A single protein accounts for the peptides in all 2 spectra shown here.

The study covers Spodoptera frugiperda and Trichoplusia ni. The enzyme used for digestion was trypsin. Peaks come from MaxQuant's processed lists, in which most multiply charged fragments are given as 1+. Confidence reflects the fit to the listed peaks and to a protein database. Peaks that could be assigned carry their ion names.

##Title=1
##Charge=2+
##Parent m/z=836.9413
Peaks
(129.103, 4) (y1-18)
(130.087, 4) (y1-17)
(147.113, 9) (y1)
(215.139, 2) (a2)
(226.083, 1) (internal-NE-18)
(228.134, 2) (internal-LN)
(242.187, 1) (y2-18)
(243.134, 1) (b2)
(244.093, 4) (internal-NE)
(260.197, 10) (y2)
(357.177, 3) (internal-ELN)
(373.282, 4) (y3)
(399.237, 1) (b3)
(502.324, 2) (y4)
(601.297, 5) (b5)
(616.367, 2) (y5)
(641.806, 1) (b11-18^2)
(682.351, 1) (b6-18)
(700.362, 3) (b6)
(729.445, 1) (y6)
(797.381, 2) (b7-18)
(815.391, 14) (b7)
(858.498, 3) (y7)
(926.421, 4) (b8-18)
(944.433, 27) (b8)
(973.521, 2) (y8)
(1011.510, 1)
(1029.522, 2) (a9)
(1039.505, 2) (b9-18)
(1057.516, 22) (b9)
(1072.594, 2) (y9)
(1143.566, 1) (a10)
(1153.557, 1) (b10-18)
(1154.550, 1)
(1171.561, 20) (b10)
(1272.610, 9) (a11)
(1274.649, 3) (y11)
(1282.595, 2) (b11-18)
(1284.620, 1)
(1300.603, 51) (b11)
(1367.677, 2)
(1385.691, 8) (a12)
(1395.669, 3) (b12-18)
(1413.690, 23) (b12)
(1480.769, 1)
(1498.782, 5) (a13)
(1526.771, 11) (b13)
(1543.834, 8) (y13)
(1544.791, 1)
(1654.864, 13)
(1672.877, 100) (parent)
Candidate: ELRSDVDELNELLK (0.99)

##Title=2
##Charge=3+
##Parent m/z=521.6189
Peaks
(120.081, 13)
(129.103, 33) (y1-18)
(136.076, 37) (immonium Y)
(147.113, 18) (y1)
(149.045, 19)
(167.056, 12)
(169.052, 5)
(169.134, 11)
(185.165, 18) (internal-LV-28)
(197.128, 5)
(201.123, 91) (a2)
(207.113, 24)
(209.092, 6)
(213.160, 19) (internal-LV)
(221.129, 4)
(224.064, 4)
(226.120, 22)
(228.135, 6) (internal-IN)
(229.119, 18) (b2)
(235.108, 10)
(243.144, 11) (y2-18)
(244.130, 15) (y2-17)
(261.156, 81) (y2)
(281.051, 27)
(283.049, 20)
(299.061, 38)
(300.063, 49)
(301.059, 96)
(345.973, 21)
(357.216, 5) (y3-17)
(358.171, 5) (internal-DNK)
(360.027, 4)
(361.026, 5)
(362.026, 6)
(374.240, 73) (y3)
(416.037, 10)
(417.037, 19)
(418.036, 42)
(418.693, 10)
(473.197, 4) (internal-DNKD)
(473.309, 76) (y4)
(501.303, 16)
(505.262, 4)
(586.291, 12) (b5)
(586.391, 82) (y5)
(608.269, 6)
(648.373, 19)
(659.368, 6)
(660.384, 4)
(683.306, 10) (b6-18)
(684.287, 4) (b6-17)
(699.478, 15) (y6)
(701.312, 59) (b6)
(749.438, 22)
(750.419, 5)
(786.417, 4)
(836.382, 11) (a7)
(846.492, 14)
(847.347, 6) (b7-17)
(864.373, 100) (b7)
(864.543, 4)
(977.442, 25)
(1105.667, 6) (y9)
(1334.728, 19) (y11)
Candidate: DLDNKDYLLVINK (0.99)

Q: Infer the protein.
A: Calcyclin-binding protein (LOC113492383, A0A7E5VBK1, Trichoplusia ni).

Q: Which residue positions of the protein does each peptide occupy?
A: ELRSDVDELNELLK (8-21), DLDNKDYLLVINK (120-132).

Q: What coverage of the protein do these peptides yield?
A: 27 of 234 residues (12%).